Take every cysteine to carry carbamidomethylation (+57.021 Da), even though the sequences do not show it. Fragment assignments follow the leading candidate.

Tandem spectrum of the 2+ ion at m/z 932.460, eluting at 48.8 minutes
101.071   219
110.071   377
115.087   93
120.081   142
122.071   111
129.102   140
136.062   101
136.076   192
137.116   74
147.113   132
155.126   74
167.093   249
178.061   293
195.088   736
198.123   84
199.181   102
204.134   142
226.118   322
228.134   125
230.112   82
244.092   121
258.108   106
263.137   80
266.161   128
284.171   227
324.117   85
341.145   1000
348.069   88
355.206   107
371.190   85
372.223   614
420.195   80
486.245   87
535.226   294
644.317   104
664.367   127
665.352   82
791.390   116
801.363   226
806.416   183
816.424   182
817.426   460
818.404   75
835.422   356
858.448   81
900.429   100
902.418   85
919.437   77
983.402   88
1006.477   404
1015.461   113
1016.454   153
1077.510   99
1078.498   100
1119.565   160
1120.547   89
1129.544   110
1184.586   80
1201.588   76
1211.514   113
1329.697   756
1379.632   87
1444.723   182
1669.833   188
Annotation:
y1 +K	147.113
y2 +H	284.171
y3 +A	355.206
y4 +M	486.245
y6 +SA	644.317
y7 +F	791.390
y8 +Q	919.437
y9 +S	1006.477
y10 +L	1119.565
y12 +PL	1329.697
y12++	665.352
y13 +D	1444.723
y15 +PQ	1669.833
y15++	835.422
b2 +GH	195.088
b4 +PQ	420.195
b5 +D	535.226
b8 +PLL	858.448
y1-H2O	129.102
y2-H2O	266.161
y8-NH3	902.418
a2	167.093
PQ-CO internal	198.123
PQ internal	226.118
QD internal	244.092
PQD internal	341.145
PQDPLL internal	664.367
Imm-Q	101.071
Imm-H	110.071
Imm-F	120.081
Candidate: GHPQDPLLSQFSAMAHK (prob. 99%)
Monoisotopic mass: 1862.9098 Da
Matched intensity: 60%
From protein: Gem-associated protein 4 (GEMIN4, P57678)
Position in protein: 172-188
Organism: Homo sapiens
Measured neutral mass: 1862.905 Da
Order not shown by the fragments: G1-H2, P3-Q4, P6-L7, S12-A13

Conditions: The sample originates from Homo sapiens. Conditions of this sample: strain: HEK293; material: cells; extract: total proteome; method: SILAC labelling; fraction: 07. Proteins were cut into peptides with trypsin. Method used for fragmentation: HCD.